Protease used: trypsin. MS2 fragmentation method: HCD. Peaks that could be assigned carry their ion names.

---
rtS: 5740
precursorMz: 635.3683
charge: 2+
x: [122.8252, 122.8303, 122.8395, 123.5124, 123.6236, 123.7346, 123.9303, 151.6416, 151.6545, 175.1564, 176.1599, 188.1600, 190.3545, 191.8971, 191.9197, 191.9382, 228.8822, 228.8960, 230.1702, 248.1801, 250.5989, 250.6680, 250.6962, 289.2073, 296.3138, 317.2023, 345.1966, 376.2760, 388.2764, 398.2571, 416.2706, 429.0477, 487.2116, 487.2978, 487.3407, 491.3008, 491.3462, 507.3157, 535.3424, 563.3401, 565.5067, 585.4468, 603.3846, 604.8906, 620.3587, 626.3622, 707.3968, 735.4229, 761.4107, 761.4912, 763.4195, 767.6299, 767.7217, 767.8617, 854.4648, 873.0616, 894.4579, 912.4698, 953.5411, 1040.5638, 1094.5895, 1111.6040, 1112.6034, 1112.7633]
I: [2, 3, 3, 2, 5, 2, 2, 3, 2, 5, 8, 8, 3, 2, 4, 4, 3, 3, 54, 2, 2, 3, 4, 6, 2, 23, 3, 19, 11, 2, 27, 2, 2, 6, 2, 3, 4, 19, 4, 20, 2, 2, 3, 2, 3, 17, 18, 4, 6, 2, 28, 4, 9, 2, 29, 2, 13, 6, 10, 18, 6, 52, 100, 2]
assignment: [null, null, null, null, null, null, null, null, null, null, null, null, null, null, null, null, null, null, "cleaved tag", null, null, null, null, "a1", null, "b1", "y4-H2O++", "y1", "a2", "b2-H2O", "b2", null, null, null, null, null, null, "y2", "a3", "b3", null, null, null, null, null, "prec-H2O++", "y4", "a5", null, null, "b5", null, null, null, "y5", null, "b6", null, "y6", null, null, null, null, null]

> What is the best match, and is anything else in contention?
[TMT6plex]-SVFAEMK[TMT6plex]
ID confidence: 99%

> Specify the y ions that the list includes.
y1, y2, y4, y5 and y6.

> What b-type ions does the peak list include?
b1, b2, b3, b5 and b6.

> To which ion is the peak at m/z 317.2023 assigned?
m/z 317.2023 is assigned as b1, that is, the first residue (S), charge 1+.

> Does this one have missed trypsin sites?
None present.